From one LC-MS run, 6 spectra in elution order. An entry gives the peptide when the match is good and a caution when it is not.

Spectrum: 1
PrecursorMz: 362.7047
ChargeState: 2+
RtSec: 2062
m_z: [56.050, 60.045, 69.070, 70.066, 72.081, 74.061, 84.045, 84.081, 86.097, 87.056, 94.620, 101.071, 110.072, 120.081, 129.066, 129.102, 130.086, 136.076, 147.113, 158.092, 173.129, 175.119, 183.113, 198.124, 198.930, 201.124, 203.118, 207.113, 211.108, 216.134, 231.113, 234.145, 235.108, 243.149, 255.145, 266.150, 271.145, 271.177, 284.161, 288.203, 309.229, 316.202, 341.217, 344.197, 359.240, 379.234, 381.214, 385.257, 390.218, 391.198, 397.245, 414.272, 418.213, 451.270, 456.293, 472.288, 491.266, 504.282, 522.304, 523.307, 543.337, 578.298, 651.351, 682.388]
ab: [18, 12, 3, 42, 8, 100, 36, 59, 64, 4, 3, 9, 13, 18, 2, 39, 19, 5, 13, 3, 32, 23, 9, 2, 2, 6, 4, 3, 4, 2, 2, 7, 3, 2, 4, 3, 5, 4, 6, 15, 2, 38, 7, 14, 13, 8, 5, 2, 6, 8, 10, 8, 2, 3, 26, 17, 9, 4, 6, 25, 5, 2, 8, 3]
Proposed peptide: KTGGFSK 85%; or anything else 15%
Elemental formula: C32H53N9O10 | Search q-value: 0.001 | Protein: RRM domain-containing protein (A0A5K4EZF5) | Location: 622-628 | Organism: Schistosoma mansoni | Stretches of unproven order: K1-G4
What each peak is:
147.113	y1
234.145	y2
381.214	y3
344.197	b4
491.266	b5
578.298	b6
129.102	y1-H2O
130.086	y1-NH3
216.134	y2-H2O
211.108	y4-NH3 2+
60.045	immonium S
74.061	immonium T
84.081	immonium K-NH3
120.081	immonium F

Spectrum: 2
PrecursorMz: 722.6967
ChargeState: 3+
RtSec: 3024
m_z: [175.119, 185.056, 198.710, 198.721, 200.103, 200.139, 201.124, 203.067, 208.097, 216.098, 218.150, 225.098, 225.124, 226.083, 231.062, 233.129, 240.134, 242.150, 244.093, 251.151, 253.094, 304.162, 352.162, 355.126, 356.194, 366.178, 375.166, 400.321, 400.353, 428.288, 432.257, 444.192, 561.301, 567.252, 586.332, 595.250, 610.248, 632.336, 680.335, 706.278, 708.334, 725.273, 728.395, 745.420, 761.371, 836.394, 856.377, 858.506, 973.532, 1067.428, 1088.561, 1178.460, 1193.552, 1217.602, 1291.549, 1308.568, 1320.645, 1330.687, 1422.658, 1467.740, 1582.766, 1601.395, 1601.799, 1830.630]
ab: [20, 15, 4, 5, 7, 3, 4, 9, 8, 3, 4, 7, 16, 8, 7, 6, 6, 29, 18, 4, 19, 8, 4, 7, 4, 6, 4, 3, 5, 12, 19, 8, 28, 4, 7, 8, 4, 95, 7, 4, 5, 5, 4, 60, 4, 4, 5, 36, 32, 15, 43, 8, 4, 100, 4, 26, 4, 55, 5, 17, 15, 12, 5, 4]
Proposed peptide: LQNEVDHLEDDLLAEKER 99%
Elemental formula: C91H148N26O35 | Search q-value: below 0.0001 | Protein: Tropomyosin-1 (P42637) | Location: 249-266 | Organism: Schistosoma mansoni | Stretches of unproven order: L1-Q2, E4-V5
What each peak is:
175.119	y1
304.162	y2
432.257	y3
561.301	y4
632.336	y5
745.420	y6
858.506	y7
973.532	y8
1088.561	y9
1217.602	y10
1330.687	y11
1467.740	y12
1582.766	y13
242.150	b2
356.194	b3
836.394	b7
1193.552	b10
1308.568	b11
728.395	y6-NH3
225.124	b2-NH3
1291.549	b11-NH3
203.067	int(DD-CO)
216.098	int(NE-CO)
225.098	int(DH-CO)
226.083	int(NE-H2O)
231.062	int(DD)
244.093	int(NE)
251.151	int(HL)
253.094	int(DH)
352.162	int(VDH)
366.178	int(DHL)

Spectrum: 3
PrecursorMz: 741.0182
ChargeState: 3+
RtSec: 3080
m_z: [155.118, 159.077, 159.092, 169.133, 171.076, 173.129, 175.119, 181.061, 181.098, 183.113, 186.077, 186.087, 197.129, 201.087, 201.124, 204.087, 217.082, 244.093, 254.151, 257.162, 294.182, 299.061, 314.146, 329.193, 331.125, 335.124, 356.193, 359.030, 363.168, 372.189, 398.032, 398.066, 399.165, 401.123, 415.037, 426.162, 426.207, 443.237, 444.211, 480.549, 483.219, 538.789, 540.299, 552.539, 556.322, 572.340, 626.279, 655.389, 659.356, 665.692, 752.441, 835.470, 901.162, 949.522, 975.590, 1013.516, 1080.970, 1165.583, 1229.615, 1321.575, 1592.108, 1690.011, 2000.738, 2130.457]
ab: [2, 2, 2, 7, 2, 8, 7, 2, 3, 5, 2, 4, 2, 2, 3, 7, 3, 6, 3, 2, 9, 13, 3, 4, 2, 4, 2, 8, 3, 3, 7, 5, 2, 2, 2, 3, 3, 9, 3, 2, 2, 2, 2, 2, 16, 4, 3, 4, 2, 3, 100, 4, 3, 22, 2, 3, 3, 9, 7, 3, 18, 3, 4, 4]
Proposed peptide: LSAGDAEYC[Carbamidomethyl]LQNM[Oxidation]PVLNGPR 90%
Elemental formula: C93H149N27O32S2 | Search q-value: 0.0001 | Protein: Putative alpha-actinin (G4VBW4) | Location: 866-885 | Organism: Schistosoma mansoni | Stretches of unproven order: L1-S2, A3-D5, A6-Q11, N12-M13, G18-P19
What each peak is:
175.119	y1
329.193	y3
443.237	y4
556.322	y5
655.389	y6
752.441	y7
1013.516	y9
201.124	b2
444.211	b5
426.207	y4-NH3
949.522	y9-CH4SO
183.113	b2-H2O
254.151	b3-H2O
626.279	b7-H2O
173.129	a2
159.077	int(SA)
169.133	int(PV-CO)
197.129	int(PV)
201.087	int(AE)
244.093	int(AGD)
331.125	int(SAGD)
356.193	int(LQN)

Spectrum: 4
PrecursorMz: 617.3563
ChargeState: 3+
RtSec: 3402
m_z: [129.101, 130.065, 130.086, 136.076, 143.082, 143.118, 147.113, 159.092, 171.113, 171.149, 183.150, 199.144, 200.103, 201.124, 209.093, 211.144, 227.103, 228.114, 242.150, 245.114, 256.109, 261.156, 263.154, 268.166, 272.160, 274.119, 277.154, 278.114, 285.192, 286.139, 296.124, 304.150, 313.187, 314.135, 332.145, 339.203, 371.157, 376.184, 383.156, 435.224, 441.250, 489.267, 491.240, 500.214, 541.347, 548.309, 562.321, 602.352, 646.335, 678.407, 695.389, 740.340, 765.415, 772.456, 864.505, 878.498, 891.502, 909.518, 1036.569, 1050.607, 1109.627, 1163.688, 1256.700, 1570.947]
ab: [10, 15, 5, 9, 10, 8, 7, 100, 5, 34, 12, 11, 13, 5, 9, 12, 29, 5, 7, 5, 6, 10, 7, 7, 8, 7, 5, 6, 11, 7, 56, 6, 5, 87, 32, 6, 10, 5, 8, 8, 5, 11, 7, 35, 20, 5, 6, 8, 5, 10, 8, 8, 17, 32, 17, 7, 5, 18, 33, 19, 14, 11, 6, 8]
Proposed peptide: AAGLAPLFTVHPISQTVK 90%
Elemental formula: C86H140N22O23 | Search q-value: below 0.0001 | Stretches of unproven order: A5-L7, T9-V10, P12-I13, S14-V17
What each peak is:
147.113	y1
562.321	y5
772.456	y7
909.518	y8
1109.627	y10
1256.700	y11
143.082	b2
200.103	b3
313.187	b4
129.101	y1-H2O
130.086	y1-NH3
891.502	y8-H2O
285.192	a4
Likely also present: VVSALYILDNK (2+), giving b2 199.144, y2 261.156, y3 376.184, y4 489.267, y5 602.352, y6 765.415, y7 878.498, y9 1036.569

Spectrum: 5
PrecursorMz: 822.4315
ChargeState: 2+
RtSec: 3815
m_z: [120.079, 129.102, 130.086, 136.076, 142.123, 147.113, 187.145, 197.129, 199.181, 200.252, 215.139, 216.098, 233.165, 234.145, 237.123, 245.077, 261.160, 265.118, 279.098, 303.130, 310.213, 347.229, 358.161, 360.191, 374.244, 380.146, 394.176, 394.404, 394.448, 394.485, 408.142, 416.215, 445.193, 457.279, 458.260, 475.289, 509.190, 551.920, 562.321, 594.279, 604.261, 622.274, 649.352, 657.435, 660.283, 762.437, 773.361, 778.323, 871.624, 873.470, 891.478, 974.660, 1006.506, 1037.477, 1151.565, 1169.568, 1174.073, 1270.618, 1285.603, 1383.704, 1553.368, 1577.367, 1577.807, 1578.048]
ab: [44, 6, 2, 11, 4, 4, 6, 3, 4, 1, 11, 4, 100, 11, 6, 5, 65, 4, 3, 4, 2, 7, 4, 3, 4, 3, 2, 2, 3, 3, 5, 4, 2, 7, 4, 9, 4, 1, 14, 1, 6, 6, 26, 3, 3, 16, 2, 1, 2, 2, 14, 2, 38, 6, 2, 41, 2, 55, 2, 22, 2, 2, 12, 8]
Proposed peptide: FIITYDELSSQISK 99%
Elemental formula: C75H118N16O25 | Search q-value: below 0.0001 | Protein: Rhodanese domain-containing protein (G4V9X4) | Location: 70-83 | Organism: Schistosoma mansoni | Stretches of unproven order: F1-I2
What each peak is:
147.113	y1
234.145	y2
347.229	y3
562.321	y5
649.352	y6
762.437	y7
891.478	y8
1006.506	y9
1270.618	y11
1383.704	y12
261.160	b2
374.244	b3
475.289	b4
1169.568	b10
129.102	y1-H2O
130.086	y1-NH3
458.260	y4-NH3
873.470	y8-H2O
457.279	b4-H2O
1151.565	b10-H2O
233.165	a2
187.145	int(IT-CO)
197.129	int(IT-H2O)
215.139	int(IT)
216.098	int(SQ)
237.123	int(TY-CO)
245.077	int(DE)
265.118	int(TY)
279.098	int(YD)
303.130	int(SSQ)
358.161	int(DEL)
380.146	int(TYD)
408.142	int(YDE)
416.215	int(LSSQ)
445.193	int(DELS)
509.190	int(TYDE)
120.079	immonium F
136.076	immonium Y

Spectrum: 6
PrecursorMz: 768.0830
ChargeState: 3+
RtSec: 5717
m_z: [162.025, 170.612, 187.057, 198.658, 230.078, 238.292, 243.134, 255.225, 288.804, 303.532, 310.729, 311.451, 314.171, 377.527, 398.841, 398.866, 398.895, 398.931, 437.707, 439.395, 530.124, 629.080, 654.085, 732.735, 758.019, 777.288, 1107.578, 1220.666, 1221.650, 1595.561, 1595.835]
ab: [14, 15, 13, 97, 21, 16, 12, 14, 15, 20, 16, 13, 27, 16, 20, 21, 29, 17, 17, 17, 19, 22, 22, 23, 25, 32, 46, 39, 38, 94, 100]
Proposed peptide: ELAVNDLLDVLDELKNYVAR 60%; or anything else 40%
What each peak is:
1107.578	y9
1220.666	y10
243.134	b2
314.171	b3

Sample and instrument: This sample is of Schistosoma mansoni origin. The sample: material: esophageal fragment; time: adult, 45 days after mouse infection. Digestion of the proteins employed trypsin.